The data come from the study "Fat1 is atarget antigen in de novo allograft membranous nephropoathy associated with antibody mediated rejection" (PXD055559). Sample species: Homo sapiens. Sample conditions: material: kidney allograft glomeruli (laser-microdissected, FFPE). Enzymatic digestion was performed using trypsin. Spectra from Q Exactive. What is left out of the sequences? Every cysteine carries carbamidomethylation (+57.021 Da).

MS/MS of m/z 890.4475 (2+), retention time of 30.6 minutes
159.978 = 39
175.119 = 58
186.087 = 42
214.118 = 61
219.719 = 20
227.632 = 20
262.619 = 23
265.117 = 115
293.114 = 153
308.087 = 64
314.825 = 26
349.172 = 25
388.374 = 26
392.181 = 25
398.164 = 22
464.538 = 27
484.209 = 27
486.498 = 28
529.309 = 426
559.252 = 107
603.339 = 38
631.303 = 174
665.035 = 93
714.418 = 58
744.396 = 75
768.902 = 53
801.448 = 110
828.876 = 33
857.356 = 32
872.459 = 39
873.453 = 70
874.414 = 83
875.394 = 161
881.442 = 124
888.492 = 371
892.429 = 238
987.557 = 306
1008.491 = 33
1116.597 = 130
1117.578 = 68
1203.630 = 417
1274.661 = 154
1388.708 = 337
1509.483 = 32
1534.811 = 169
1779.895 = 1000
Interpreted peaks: y1 = 175.12, y5 = 529.31, y7 = 714.42, y8 = 801.45, y9 = 888.49, y10 = 987.56, y11 = 1116.60, y12 = 1203.63, y13 = 1274.66, y14 = 1388.71, y15++ = 744.40, b2 = 293.11, b3 = 392.18, b5-H2O = 559.25, a2 = 265.12, p-H2O++ = 881.44, p = 1779.90, internal NA = 186.09, internal VN = 214.12
Shortlist:
  EYVNASEVSSGKPVSAR	99%
Elemental formula: C75H122N22O28
Monoisotopic mass: 1778.8799 Da
Share of listed intensity explained: 71%
Bond coverage: 11 of 16
Protein match: Zinc finger protein 185 (ZNF185, O15231)
Position in protein: 580-596
Taxon: Homo sapiens
Neutral mass: 1778.880 Da
Order not shown by the fragments: E1-Y2, G11-K12, P13-A16